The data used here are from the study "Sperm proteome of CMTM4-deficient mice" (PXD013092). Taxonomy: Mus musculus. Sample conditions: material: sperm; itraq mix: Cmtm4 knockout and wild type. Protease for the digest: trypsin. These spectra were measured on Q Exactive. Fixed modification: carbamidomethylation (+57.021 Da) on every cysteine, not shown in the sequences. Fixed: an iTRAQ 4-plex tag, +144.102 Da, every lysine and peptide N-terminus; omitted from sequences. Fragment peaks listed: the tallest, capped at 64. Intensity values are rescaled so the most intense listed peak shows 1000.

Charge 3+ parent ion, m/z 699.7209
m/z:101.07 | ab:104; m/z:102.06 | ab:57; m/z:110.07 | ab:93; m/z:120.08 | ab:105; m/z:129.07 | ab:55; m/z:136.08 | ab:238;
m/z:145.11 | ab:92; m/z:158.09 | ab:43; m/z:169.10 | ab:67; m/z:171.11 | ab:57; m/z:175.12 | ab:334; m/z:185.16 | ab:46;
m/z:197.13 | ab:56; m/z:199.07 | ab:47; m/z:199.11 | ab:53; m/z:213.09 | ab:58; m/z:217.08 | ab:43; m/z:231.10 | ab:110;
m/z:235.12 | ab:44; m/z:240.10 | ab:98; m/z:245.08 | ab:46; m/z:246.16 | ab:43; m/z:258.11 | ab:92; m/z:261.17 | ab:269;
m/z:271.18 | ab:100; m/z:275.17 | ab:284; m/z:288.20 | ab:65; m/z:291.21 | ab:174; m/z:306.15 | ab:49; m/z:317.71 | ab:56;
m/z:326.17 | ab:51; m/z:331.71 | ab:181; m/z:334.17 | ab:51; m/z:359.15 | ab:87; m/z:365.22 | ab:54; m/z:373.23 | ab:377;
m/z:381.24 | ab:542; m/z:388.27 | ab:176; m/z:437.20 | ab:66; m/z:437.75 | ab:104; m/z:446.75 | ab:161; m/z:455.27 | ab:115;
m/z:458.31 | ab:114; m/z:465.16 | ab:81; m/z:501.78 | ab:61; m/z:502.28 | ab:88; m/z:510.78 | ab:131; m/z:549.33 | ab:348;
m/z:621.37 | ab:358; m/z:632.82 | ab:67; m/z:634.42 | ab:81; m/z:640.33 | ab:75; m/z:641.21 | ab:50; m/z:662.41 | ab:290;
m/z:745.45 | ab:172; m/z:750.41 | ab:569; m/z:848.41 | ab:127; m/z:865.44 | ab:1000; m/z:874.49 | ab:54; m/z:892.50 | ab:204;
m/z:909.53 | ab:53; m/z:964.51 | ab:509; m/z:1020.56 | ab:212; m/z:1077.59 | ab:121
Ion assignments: 175.12 (y1), 288.20 (y2), 458.31 (y4), 621.37 (y5), 750.41 (y6), 865.44 (y7), 964.51 (y8), 1077.59 (y9), 381.24 (b2), 549.33 (b4), 275.17 (b4^2+), 662.41 (b5), 331.71 (b5^2+), 892.50 (b7), 446.75 (b7^2+), 1020.56 (b8), 510.78 (b8^2+), 158.09 (y1-NH3), 271.18 (y2-NH3), 848.41 (y7-NH3), 745.45 (b6-H2O), 373.23 (b6-H2O^2+), 874.49 (b7-H2O), 437.75 (b7-H2O^2+), 501.78 (b8-H2O^2+), 634.42 (a5), 169.10 (int. PA), 171.11 (int. GI), 213.09 (int. TE-H2O), 217.08 (int. N(deam)E-CO), 231.10 (int. TE), 235.12 (int. HP), 240.10 (int. EQ-H2O), 245.08 (int. N(deam)E), 258.11 (int. EQ), 306.15 (int. HPA), 334.17 (int. YGI), 359.15 (int. TEQ), 465.16 (int. N(deam)EYG), 640.33 (int. PALTEQ), 101.07 (Imm-Q), 102.06 (Imm-E), 110.07 (Imm-H), 136.08 (Imm-Y), 145.11 (tag ion)
Top hit: VHPALTEQLVN(deam)EYGILR - 99%
Elemental formula: C92[13C]3H153N24[15N]O28; Calculated mass: 2096.1388 Da; Precursor error: +1.0 ppm; Backbone bonds with an ion: 12 of 16; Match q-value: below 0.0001; Precursor neutral mass: 2096.141 Da; Order not fixed by the main ion series: V1-H2, P3-A4, T6-E7, G14-I15